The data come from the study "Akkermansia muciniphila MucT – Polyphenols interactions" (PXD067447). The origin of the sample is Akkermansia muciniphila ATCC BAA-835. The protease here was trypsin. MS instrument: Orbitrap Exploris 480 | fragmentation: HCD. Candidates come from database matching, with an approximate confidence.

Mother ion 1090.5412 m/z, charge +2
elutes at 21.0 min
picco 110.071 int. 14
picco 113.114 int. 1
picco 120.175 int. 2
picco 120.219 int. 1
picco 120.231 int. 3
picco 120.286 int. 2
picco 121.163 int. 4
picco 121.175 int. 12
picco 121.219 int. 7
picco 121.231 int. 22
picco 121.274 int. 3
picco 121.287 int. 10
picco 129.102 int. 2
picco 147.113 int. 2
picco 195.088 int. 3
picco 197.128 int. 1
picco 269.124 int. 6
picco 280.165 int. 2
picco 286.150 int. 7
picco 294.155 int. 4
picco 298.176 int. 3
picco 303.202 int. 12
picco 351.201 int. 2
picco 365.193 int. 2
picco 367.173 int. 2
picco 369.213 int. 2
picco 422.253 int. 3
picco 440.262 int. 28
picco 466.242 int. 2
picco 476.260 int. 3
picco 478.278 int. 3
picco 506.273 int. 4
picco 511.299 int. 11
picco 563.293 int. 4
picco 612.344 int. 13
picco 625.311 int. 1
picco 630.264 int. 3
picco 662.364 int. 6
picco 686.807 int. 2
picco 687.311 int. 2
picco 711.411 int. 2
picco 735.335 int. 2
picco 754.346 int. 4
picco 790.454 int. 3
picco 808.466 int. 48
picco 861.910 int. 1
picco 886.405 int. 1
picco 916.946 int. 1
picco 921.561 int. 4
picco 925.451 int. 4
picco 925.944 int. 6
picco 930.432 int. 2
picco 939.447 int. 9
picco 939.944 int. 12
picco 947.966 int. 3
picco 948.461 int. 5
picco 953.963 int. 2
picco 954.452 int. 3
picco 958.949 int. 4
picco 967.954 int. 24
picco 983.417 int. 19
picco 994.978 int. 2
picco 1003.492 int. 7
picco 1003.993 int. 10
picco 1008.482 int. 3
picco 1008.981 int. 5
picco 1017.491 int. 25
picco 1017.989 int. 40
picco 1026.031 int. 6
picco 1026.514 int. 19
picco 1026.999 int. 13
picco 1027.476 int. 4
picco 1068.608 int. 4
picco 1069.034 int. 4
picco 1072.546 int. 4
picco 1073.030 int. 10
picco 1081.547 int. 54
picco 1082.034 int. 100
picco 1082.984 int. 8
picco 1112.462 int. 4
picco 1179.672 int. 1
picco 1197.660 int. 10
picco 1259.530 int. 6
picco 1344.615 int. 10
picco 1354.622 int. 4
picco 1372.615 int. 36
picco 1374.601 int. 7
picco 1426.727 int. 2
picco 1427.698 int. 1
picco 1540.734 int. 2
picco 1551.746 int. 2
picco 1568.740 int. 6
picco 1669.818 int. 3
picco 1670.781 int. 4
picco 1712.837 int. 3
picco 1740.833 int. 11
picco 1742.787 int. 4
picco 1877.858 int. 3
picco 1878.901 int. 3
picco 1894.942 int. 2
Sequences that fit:
1. ERPGANENDEFIPVTAHGVK | 50%
2. ERPGANENDEFLPVTAHGVK | 50%
Mass alone cannot separate the I and L versions.
Peak identities (best match): 110.071 = Imm-H, 129.102 = y1-18, 147.113 = y1, 195.088 = HG internal, 197.128 = PV internal, 269.124 = b2-17, 280.165 = PVT-18 internal, 286.150 = b2, 294.155 = HGV internal, 298.176 = PVT internal, 303.202 = y3, 365.193 = b3-18, 367.173 = TAHG internal, 369.213 = PVTA internal, 422.253 = y4-18, 440.262 = y4, 506.273 = PVTAH internal, 511.299 = y5, 563.293 = PVTAHG internal, 612.344 = y6, 625.311 = b6, 630.264 = b11^2, 686.807 = b12^2, 687.311 = b12^2+i, 711.411 = y7, 735.335 = b13^2, 754.346 = b7, 790.454 = y8-18, 808.466 = y8, 861.910 = b16-18^2, 921.561 = y9, 930.432 = b17-18^2, 939.447 = b17^2, 939.944 = b17^2+i, 947.966 = y18^2, 948.461 = y18^2+i, 958.949 = b18-18^2, 967.954 = b18^2, 983.417 = b9, 1008.482 = b19-18^2, 1008.981 = b19-17^2, 1017.491 = b19^2, 1017.989 = b19^2+i, 1026.031 = y19^2, 1068.608 = y10, 1081.547 = precursor-18^2, 1082.034 = precursor-17^2, 1112.462 = b10, 1179.672 = y11-18, 1197.660 = y11, 1259.530 = b11, 1344.615 = a12, 1354.622 = b12-18, 1372.615 = b12, 1426.727 = y13, 1540.734 = a14, 1568.740 = b14, 1669.818 = y15, 1740.833 = b16, 1877.858 = b17, 1894.942 = y18